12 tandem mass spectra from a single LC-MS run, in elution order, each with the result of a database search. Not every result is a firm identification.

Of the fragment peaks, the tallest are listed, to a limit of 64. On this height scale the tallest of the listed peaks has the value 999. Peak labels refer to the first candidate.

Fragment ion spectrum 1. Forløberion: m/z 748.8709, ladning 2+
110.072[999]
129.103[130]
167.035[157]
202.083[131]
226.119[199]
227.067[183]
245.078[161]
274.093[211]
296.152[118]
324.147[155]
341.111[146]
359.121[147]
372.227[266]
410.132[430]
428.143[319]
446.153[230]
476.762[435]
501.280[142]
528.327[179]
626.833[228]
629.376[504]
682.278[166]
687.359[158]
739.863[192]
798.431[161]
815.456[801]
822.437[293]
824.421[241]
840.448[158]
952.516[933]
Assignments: 110.072 (Imm-H), 129.103 (y1-H2O), 202.083 (NS internal), 226.119 (PQ internal), 227.067 (b2-H2O), 245.078 (b2), 296.152 (HW-CO internal), 324.147 (HW internal), 341.111 (b3-H2O), 359.121 (b3), 372.227 (y3), 428.143 (b4-H2O), 446.153 (b4), 476.762 (y7++), 528.327 (y4), 626.833 (y10++), 629.376 (y5), 682.278 (b6), 739.863 (precursor-H2O++), 798.431 (y6-NH3), 815.456 (y6), 952.516 (y7)
Proposed sequence: EDNSVHWTRPQK
Posterior probability: 99%
Competing matches: n/a

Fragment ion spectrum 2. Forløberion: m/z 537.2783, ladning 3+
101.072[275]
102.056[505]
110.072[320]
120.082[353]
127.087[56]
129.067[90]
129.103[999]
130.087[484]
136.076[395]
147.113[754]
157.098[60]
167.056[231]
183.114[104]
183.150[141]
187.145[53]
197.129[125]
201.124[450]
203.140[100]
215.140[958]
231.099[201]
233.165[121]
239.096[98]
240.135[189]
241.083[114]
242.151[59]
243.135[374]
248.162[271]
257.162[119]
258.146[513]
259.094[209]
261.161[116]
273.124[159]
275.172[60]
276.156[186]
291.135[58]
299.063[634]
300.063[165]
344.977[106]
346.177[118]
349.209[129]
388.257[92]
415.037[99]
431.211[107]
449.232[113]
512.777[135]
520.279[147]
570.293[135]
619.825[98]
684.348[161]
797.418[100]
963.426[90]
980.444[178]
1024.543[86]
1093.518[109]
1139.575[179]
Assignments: 101.072 (Imm-Q), 102.056 (Imm-E), 129.103 (y1-H2O), 130.087 (y1-NH3), 136.076 (Imm-Y), 147.113 (y1), 215.140 (a2), 243.135 (b2), 257.162 (y2-H2O), 258.146 (y2-NH3), 275.172 (y2), 388.257 (y3), 512.777 (y8++), 570.293 (y9++), 619.825 (y10++), 684.348 (y11++), 1024.543 (y8), 1139.575 (y9)
Proposed sequence: LEEVN[+0.9840]TYRTDLQK
Posterior probability: 99%
Competing matches: n/a

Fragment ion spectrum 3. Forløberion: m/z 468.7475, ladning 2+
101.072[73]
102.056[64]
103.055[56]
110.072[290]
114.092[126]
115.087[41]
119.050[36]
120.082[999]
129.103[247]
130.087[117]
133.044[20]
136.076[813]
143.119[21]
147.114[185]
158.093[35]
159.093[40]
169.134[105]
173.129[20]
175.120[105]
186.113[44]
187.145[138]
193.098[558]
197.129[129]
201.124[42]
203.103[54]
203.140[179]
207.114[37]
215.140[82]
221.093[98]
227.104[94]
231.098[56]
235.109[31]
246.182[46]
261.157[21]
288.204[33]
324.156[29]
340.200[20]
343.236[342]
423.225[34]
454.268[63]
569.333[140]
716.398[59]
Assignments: 102.056 (Imm-E), 120.082 (Imm-F), 129.103 (y1-H2O), 130.087 (y1-NH3), 136.076 (Imm-Y), 147.114 (y1), 169.134 (PV-CO internal), 193.098 (a2), 197.129 (PV internal), 221.093 (b2), 227.104 (PE internal), 246.182 (y2), 324.156 (PEP internal), 343.236 (y3), 423.225 (PEPV internal), 454.268 (y4-H2O), 569.333 (y5), 716.398 (y6)
Proposed sequence: GYFPEPVK
Posterior probability: 99%
Competing matches: n/a

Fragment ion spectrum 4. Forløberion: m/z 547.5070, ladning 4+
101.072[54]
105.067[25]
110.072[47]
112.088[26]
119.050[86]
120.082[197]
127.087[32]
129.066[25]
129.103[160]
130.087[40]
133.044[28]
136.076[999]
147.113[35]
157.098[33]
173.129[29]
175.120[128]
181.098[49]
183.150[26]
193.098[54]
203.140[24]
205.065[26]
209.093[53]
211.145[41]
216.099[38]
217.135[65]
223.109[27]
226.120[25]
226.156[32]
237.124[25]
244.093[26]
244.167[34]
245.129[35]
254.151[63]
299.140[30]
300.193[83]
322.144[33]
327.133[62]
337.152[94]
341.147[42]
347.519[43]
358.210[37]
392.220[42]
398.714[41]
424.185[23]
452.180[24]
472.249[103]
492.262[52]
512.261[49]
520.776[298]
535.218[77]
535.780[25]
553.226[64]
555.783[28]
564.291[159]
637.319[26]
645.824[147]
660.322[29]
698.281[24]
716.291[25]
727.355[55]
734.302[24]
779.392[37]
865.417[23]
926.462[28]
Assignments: 101.072 (Imm-Q), 110.072 (Imm-H), 112.088 (Imm-R-NH3), 120.082 (Imm-F), 136.076 (Imm-Y), 175.120 (y1), 209.093 (b2-H2O), 216.099 (QD-CO internal), 217.135 (PF-CO internal), 226.120 (PQ internal), 244.093 (QD internal), 245.129 (PF internal), 299.140 (YY-CO internal), 322.144 (FSS internal), 327.133 (YY internal), 337.152 (b3-H2O), 341.147 (PQD internal), 347.519 (y8+++), 398.714 (y6++), 452.180 (b4-H2O), 472.249 (y7++), 512.261 (y8-NH3++), 520.776 (y8++), 553.226 (b5-H2O), 555.783 (y9-NH3++), 564.291 (y9++), 645.824 (y10++), 716.291 (b6-H2O), 727.355 (y11++), 734.302 (b6), 779.392 (y6-NH3), 926.462 (y7-NH3)
Proposed sequence: EPQDTYYYSPFSSPH[+57.0215]RR
Posterior probability: 35%
Competing matches: n/a

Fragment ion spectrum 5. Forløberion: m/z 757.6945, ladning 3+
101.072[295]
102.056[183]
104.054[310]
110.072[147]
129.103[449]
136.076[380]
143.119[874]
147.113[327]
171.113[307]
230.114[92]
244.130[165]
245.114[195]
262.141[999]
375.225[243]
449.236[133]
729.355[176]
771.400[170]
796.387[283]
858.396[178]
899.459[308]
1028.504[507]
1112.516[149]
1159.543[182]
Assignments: 101.072 (Imm-Q), 102.056 (Imm-E), 104.054 (Imm-M), 129.103 (y1-H2O), 136.076 (Imm-Y), 143.119 (a2), 147.113 (y1), 171.113 (b2), 230.114 (TQ internal), 244.130 (y2-H2O), 245.114 (y2-NH3), 262.141 (y2), 375.225 (y3), 771.400 (b7), 796.387 (y7), 858.396 (b16-H2O++), 899.459 (b8), 1028.504 (b9), 1112.516 (y10), 1159.543 (b10)
Proposed sequence: AVSDRELQEMSTQGSNYIN[+0.9840]K
Posterior probability: 90%
Competing matches: n/a

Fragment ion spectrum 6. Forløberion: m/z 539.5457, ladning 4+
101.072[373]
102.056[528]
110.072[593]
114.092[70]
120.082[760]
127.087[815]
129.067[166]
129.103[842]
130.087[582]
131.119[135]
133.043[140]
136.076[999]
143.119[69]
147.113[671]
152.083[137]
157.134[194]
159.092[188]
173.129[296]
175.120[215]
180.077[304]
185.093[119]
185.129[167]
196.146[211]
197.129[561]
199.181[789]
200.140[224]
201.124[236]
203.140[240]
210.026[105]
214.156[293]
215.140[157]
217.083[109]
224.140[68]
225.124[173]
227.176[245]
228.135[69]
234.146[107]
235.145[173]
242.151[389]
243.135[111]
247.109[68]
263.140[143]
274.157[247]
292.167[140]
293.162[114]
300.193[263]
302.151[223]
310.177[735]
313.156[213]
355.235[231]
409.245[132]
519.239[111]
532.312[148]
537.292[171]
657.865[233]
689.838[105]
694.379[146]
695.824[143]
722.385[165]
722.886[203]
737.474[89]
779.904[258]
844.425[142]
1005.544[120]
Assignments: 101.072 (Imm-Q), 102.056 (Imm-E), 110.072 (Imm-H), 129.103 (y1-H2O), 130.087 (y1-NH3), 136.076 (Imm-Y), 147.113 (y1), 199.181 (a2), 227.176 (b2), 242.151 (GAI internal), 292.167 (y2-H2O), 310.177 (y2), 355.235 (b3), 409.245 (y3), 537.292 (y8++), 657.865 (y11++), 694.379 (b6-H2O), 722.385 (y12++), 722.886 (y12++ 13C), 779.904 (y13++), 844.425 (y14++)
Proposed sequence: ILQIEN[+0.9840]EGAIHREEIVYK
Posterior probability: 40%
Competing matches: n/a

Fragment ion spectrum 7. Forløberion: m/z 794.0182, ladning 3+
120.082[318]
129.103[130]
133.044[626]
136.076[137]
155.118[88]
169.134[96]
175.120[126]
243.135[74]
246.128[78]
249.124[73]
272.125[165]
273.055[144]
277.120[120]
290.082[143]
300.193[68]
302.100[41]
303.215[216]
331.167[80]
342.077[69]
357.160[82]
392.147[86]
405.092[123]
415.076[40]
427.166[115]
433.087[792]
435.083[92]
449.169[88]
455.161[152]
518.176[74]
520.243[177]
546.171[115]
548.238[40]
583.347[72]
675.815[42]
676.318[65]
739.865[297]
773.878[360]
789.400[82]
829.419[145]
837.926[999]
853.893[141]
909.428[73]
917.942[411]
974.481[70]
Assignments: 120.082 (Imm-F), 129.103 (y1-H2O), 133.044 (Imm-C(cam)), 273.055 (b2), 290.082 (EC[+57.0215] internal), 303.215 (y2), 357.160 (C[+57.0215]PV internal), 405.092 (a3), 415.076 (b3-H2O), 433.087 (b3), 518.176 (a4), 546.171 (b4), 739.865 (y13++), 789.400 (y14++), 829.419 (y15-NH3++), 837.926 (y15++), 909.428 (y16-NH3++), 917.942 (y16++), 974.481 (y17++)
Proposed sequence: C[+39.9949]EC[+57.0215]IC[+57.0215]PVGFRGPGC[+57.0215]EVTDRK
Posterior probability: 40%
Competing matches: n/a

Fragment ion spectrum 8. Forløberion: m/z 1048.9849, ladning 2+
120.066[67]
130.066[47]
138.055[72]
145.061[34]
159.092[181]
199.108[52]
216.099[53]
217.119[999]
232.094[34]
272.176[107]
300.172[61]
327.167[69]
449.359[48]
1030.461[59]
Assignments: 120.066 (y1), 145.061 (GS internal), 159.092 (Imm-W), 199.108 (y2-H2O), 216.099 (SQ internal), 217.119 (y2), 232.094 (GSS internal), 272.176 (a2), 300.172 (b2), 327.167 (y3-H2O), 1030.461 (b12-H2O)
Proposed sequence: WIAGSSGTGSGSIWSSGSSQPT
Posterior probability: 60%
Competing matches: n/a

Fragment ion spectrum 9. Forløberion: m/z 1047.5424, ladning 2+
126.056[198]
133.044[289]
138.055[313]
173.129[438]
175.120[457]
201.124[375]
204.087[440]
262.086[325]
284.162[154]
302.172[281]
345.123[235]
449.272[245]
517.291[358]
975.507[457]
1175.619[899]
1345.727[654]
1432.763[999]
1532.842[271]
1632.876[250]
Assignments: 133.044 (Imm-C(cam)), 173.129 (a2), 175.120 (y1), 201.124 (b2), 262.086 (TC[+57.0215] internal), 284.162 (b3-H2O), 302.172 (b3), 517.291 (y4), 975.507 (y9), 1175.619 (y11), 1345.727 (y13), 1432.763 (y14), 1632.876 (y16)
Proposed sequence: SLTC[+57.0215]TVSGLSLSSNAVGWVR
Posterior probability: 90%
Competing matches: n/a

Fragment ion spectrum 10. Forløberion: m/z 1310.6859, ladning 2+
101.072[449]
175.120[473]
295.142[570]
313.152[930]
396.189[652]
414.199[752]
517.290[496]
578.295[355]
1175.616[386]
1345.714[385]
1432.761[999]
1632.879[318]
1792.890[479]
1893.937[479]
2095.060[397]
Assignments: 101.072 (Imm-Q), 175.120 (y1), 295.142 (b3-H2O), 313.152 (b3), 396.189 (b4-H2O), 414.199 (b4), 517.290 (y4), 1175.616 (y11), 1345.714 (y13), 1432.761 (y14), 1632.879 (y16), 1792.890 (y17), 1893.937 (y18)
Proposed sequence: PSQTLSLTC[+57.0215]TVSGLSLSSNAVGWVR
Posterior probability: 90%
Competing matches: n/a

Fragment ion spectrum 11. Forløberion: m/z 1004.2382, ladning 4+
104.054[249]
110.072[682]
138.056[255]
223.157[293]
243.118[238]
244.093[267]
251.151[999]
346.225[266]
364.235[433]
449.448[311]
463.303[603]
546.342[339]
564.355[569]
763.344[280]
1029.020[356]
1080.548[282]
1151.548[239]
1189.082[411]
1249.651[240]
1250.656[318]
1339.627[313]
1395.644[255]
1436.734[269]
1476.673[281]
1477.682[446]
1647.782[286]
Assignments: 104.054 (Imm-M), 110.072 (Imm-H), 223.157 (a2), 244.093 (QN[+0.9840] internal), 251.151 (b2), 346.225 (b3-H2O), 364.235 (b3), 463.303 (b4), 546.342 (b5-H2O), 564.355 (b5), 763.344 (b14++), 1029.020 (y17++), 1151.548 (b11), 1339.627 (y10), 1476.673 (y11), 1477.682 (y11 13C)
Proposed sequence: HLIVTPSGC[+57.0215]GEQN[+0.9840]MISMTPTVIAVHYLDQTEQWEK
Posterior probability: 60%
Competing matches: HLIVTPSGC[+57.0215]GEQ[+0.9840]NMISMTPTVIAVHYLDQTEQWEK [25%]
The peaks do not settle the modification site.

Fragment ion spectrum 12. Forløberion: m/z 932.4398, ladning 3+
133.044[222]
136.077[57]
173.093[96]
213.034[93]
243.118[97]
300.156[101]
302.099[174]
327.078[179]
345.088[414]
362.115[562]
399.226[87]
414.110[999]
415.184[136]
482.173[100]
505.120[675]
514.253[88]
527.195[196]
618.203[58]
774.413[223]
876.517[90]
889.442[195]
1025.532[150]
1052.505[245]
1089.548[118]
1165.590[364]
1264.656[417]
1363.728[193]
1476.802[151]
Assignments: 133.044 (a1), 136.077 (Imm-Y), 173.093 (TA internal), 300.156 (GEL internal), 302.099 (DGE internal), 327.078 (b3-H2O), 345.088 (b3), 399.226 (GELV internal), 415.184 (DGEL internal), 505.120 (b4), 618.203 (b5), 774.413 (y6), 889.442 (y7), 1052.505 (y8), 1089.548 (y19++), 1165.590 (y9), 1264.656 (y10), 1363.728 (y11), 1476.802 (y12)
Proposed sequence: C[+57.0215]SN[-17.0265]C[+57.0215]LETAVDGELVVLYDVNREEK
Posterior probability: 35%
Competing matches: n/a

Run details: Taxonomy: Equus caballus. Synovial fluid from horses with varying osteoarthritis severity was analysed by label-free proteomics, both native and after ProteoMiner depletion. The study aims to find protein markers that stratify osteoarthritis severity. The sample: material: synovial fluid; extract: ProteoMiner depleted. The protein sample was treated with trypsin for digestion. The peptides were measured on Q Exactive.